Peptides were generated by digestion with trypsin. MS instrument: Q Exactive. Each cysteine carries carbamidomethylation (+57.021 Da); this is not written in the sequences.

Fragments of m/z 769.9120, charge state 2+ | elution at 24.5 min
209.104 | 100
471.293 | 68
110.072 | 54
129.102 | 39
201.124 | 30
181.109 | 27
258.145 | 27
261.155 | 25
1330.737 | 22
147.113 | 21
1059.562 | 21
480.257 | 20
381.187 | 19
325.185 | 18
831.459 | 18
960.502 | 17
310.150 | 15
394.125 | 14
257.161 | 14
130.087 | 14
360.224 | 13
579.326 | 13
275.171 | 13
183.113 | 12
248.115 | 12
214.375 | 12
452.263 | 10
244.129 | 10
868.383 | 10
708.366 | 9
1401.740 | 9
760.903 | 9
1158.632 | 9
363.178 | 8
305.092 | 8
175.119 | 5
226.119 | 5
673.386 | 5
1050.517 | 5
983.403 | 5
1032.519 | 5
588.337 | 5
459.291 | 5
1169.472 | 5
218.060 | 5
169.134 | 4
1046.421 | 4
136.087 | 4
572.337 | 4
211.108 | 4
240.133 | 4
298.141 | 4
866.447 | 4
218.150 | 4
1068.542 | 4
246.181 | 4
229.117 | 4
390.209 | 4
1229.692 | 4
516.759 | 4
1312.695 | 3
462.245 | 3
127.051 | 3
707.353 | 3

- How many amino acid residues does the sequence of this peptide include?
  Length: 15 residues.

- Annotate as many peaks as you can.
  147.113 [y_1] | 275.171 [y_2] | 471.293 [y_4] | 572.337 [y_5] | 673.386 [y_6] | 831.459 [y_8] | 960.502 [y_9] | 1059.562 [y_10] | 1158.632 [y_11] | 1229.692 [y_12] | 1330.737 [y_13] | 1401.740 [y_14] | 209.104 [b_2] | 310.150 [b_3] | 381.187 [b_4] | 480.257 [b_5] | 579.326 [b_6] | 708.366 [b_7] | 866.447 [b_9] | 1068.542 [b_11] | 129.102 [y_1-18] | 130.087 [y_1-17] | 257.161 [y_2-18] | 258.145 [y_2-17] | 1312.695 [y_13-18] | 363.178 [b_4-18] | 462.245 [b_5-18] | 1050.517 [b_11-18] | 181.109 [a_2] | 452.263 [a_5] | 760.903 [precursor-18(2+)] | 201.124 [int VE-28] | 211.108 [int VE-18] | 226.119 [int ATA-18] | 229.117 [int VE] | 244.129 [int ATA] | 325.185 [int PVQ] | 110.072 [immonium H]

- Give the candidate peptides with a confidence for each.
  HATAVVEGTTTPVQK
Conf.: confident

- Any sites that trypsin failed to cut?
  The peptide contains none.

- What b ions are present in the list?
  b2, b3, b4, b5, b6, b7, b9 and b11.

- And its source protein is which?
  Malate dehydrogenase (DPMN_087877, A0A9D4QVX1), residues 197 to 211; it is shared, with other genes numbering 1.

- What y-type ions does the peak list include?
  y1, y2, y4, y5, y6, y8, y9, y10, y11, y12, y13 and y14.